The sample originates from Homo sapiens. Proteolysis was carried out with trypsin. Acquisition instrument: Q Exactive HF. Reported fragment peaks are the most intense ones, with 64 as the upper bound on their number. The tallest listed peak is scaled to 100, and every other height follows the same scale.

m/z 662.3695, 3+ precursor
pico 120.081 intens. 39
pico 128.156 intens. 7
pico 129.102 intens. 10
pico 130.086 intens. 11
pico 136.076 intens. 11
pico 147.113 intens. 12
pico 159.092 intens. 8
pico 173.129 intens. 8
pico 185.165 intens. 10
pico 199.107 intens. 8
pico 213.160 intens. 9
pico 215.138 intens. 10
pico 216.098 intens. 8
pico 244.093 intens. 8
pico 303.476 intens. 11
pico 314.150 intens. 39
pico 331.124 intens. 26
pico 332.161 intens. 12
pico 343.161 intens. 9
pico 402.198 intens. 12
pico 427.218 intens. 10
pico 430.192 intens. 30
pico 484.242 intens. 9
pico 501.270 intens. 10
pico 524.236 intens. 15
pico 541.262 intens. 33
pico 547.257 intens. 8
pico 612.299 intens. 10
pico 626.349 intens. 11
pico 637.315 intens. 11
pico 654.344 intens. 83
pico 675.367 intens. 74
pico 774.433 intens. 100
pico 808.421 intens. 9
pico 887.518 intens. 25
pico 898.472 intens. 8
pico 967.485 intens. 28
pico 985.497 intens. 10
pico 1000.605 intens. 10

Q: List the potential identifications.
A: PTLDNIPFSLIVSQDVVK
Confidence in the match: high

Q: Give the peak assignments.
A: 774.433 = y7 | 654.344 = b6 | 675.367 = y6 | 314.150 = internal PFS-18 | 120.081 = F immonium | 541.262 = b5 | 430.192 = internal VSQD | 967.485 = b9-18 | 331.124 = internal SQD | 887.518 = y8 | 524.236 = b5-17 | 332.161 = internal PFS | 147.113 = y1 | 637.315 = b6-17 | 626.349 = a6 | 130.086 = y1-17 | 215.138 = internal TL | 1000.605 = y9 | 185.165 = internal IV-28 | 427.218 = b4 | 985.497 = b9 | 129.102 = y1-18 | 213.160 = internal IV | 343.161 = internal LDN | 898.472 = b8 | 216.098 = internal SQ | 244.093 = internal QD | 199.107 = b2 | 173.129 = y3^2